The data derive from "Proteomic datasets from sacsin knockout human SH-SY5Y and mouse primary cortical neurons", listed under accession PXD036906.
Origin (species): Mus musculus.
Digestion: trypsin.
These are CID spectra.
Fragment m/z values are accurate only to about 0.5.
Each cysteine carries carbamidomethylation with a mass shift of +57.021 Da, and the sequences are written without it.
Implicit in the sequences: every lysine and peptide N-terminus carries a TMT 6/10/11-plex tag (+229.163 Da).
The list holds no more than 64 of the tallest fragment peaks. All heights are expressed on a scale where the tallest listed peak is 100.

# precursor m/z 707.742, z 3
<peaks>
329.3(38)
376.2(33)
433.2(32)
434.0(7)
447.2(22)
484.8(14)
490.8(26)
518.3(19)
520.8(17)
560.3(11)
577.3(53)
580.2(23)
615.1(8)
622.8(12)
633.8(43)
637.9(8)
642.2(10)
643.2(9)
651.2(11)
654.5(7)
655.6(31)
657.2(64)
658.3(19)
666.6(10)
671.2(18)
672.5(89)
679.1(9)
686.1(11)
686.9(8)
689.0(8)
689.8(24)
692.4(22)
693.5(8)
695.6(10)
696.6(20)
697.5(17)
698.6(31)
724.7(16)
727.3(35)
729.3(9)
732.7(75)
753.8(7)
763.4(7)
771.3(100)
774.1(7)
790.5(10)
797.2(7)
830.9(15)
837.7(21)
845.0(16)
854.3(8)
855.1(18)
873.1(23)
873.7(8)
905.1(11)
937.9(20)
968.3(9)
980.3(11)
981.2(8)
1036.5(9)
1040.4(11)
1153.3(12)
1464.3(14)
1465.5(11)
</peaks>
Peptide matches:
* VLNLNAGEILQM[Oxidation]FGK, 0.99
Elemental formula: C90[13C]8H163N21[15N]2O26S | Calculated monoisotopic mass: 2120.2069 Da | Intensity explained: 38% | Protein's organism: Mus musculus | Measured neutral mass: 2120.204 Da | Residues whose order the peaks leave open: L2-A6, G7-E8
Ions assigned: 376.2 y1+ | 433.2 y2+ | 580.2 y3+ | 727.3 y4+ | 855.1 y5+ | 968.3 y6+ | 484.8 y6++ | 329.3 b1+ | 854.3 b6+ | 1040.4 b8+ | 520.8 b8++ | 577.3 b9++ | 633.8 b10++ | 771.3 b12++ | 845.0 b13++ | 873.7 b14++ | 447.2 b7-H2O++ | 689.0 b11-H2O++ | 434.0 y2+ isotope